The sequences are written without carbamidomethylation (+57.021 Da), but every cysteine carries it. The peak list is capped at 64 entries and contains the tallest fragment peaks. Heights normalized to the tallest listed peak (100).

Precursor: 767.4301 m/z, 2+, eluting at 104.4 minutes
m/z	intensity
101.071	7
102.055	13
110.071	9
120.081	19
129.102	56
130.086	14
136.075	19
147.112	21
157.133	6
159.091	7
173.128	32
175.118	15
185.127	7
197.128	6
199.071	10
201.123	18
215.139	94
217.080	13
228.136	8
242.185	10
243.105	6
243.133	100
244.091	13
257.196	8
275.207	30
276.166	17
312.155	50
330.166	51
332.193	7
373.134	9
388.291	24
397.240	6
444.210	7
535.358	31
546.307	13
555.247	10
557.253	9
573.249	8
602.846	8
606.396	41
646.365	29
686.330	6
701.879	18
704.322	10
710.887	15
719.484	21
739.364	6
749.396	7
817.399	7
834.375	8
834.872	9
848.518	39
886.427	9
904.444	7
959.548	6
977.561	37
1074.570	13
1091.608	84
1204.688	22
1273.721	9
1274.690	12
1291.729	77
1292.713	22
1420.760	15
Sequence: IESLNEEIAFLKK
Probability correct: 0.99
Modified residues: none | Formula: C70H116N16O22 | Precursor error: +0.4 ppm | Share of listed intensity explained: 84% | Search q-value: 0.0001 | Protein's organism: Mus musculus
Peak annotations: 102.055 E immonium | 120.081 F immonium | 129.102 y(1)-H2O | 130.086 y(1)-NH3 | 147.112 y(1) | 157.133 int. IA-CO | 173.128 int. SL-CO | 185.127 int. IA | 199.071 int. ES-H2O | 201.123 int. SL | 215.139 a(2) | 217.080 int. ES | 228.136 int. LN | 242.185 int. LK | 243.133 b(2) | 244.091 int. NE | 257.196 y(2)-H2O | 275.207 y(2) | 312.155 b(3)-H2O | 330.166 b(3) | 332.193 int. IAF | 373.134 int. NEE | 388.291 y(3) | 444.210 int. ESLN | 535.358 y(4) | 546.307 y(9)^2 | 602.846 y(10)^2 | 606.396 y(5) | 646.365 y(11)^2 | 686.330 b(6) | 701.879 y(12)-H2O^2 | 710.887 y(12)^2 | 719.484 y(6) | 848.518 y(7) | 959.548 y(8)-H2O | 977.561 y(8) | 1074.570 y(9)-NH3 | 1091.608 y(9) | 1204.688 y(10) | 1273.721 y(11)-H2O | 1274.690 y(11)-NH3 | 1291.729 y(11) | 1420.760 y(12)

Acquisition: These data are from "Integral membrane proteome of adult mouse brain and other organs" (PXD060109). Organism: Mus musculus. Sample details: genotype: wild type; material: bladder; extract: integral membrane fraction (carbonate-extracted); time: adult. The protease used was trypsin.